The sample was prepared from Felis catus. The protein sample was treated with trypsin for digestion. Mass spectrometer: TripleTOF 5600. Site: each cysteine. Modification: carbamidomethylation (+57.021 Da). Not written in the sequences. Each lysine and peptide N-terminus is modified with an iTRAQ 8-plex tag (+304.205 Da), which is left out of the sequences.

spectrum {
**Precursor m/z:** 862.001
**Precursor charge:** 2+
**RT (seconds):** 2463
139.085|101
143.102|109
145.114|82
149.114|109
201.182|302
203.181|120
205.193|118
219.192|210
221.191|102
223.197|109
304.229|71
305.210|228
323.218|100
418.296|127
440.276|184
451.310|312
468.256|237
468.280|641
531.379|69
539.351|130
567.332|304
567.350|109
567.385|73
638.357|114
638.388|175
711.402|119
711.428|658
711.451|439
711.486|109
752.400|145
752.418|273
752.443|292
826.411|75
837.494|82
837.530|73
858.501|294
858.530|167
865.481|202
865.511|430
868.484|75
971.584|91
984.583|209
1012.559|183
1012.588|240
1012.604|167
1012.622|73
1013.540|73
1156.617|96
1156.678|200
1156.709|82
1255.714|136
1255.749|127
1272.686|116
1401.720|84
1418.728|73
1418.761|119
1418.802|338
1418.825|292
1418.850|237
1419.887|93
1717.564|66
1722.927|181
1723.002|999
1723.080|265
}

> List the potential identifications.
YVANLFPYK
Confidence: 99%

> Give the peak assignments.
a1 440.276; y1 451.310; b1 468.280; a2 539.351; b2 567.350; b3 638.388; y3 711.428; b4 752.418; y4 858.501; b5 865.511; y5 971.584; a6 984.583; b6 1012.588; y7 1156.678; y8 1255.749; b8 1272.686; precursor 1723.002

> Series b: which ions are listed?
b1, b2, b3, b4, b5, b6 and b8.

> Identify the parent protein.
inorganic diphosphatase (PPA1, A0ABI7YW96), residues 80 to 88.

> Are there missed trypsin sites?
Zero.